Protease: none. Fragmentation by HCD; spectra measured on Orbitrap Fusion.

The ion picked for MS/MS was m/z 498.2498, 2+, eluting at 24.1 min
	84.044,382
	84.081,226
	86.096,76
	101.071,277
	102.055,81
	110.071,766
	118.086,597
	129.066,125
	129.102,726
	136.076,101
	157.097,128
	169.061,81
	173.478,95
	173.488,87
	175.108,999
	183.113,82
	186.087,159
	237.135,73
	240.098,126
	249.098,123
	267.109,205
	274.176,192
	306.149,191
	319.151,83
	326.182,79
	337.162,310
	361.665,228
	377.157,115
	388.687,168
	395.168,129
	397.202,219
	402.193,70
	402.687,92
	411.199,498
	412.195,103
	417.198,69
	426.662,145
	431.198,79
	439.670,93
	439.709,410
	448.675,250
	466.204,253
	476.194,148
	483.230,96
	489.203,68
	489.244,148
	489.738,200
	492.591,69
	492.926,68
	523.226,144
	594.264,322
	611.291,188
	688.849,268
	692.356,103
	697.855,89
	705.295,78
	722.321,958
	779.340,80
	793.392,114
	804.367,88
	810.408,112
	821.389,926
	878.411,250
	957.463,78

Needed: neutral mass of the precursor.
It is 994.485 Da, since (m/z − 1.00728) × 2 gives that value.

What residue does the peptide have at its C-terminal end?
Valine, symbol V.

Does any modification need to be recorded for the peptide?
No, none to report.

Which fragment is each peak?
* 118.09 = y1 +V
* 175.11 = y2 +G
* 274.18 = y3 +V
* 337.16 = b3 +AQH
* 466.20 = b4 +E
* 594.26 = b5 +Q
* 722.32 = b6 +Q
* 361.67 = b6 2+
* 821.39 = b7 +V
* 411.20 = b7 2+
* 878.41 = b8 +G
* 439.71 = b8 2+
* 157.10 = y2-H2O
* 319.15 = b3-H2O
* 705.30 = b6-NH3
* 804.37 = b7-NH3
* 402.19 = b7-H2O 2+
* 402.69 = b7-NH3 2+
* 431.20 = b8-NH3 2+
* 793.39 = a7
* 489.24 = parent-H2O 2+
* 489.74 = parent-NH3 2+
* 249.10 = internal HE-H2O
* 267.11 = internal HE
* 377.16 = internal QHE-H2O
* 395.17 = internal QHE
* 523.23 = internal QHEQ
* 84.04 = immonium E-H2O
* 101.07 = immonium Q
* 102.06 = immonium E
* 110.07 = immonium H

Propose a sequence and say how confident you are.
  AQHEQQVGV [99%]

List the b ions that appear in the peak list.
b3, b4, b5, b6, b7 and b8.

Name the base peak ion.
What appears at m/z 175.108 is y2, namely the last 2 residues (GV), charge 1+.

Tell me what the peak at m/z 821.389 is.
The signal at m/z 821.389 corresponds to b7, namely the first 7 residues (AQHEQQV), charge 1+.